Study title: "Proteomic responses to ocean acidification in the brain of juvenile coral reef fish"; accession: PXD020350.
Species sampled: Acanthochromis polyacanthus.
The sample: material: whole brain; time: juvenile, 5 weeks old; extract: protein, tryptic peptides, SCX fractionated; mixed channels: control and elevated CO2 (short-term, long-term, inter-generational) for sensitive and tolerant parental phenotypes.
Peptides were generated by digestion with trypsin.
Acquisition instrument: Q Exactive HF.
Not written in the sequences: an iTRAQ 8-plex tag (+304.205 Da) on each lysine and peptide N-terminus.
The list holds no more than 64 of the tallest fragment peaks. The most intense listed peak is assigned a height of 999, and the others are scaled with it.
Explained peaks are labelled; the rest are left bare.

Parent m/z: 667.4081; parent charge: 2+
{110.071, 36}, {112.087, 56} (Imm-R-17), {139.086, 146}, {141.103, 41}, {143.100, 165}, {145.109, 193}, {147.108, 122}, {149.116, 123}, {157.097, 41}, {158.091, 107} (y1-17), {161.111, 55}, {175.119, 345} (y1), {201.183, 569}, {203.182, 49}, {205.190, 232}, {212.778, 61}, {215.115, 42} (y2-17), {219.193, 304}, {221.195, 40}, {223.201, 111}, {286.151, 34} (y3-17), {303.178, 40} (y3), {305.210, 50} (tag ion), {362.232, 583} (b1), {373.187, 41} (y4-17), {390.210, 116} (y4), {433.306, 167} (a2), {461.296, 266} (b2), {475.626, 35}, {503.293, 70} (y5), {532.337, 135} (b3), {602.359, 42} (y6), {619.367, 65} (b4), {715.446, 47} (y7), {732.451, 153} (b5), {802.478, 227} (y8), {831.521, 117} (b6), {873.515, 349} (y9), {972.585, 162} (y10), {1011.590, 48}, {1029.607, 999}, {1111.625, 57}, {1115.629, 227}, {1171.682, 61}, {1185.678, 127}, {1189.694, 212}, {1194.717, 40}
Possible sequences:
- GVASLVISAGR - 0.99
Formula: C51[13C]7H104N17[15N]O17
Theoretical neutral mass: 1332.8032 Da
Precursor error: -1.2 ppm
Matched intensity: 44%
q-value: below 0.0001
Source protein: Dihydropyrimidinase like 4 (A0A3Q1FNV8)
Position in protein: 441-451
Organism: Acanthochromis polyacanthus
Measured neutral mass: 1332.802 Da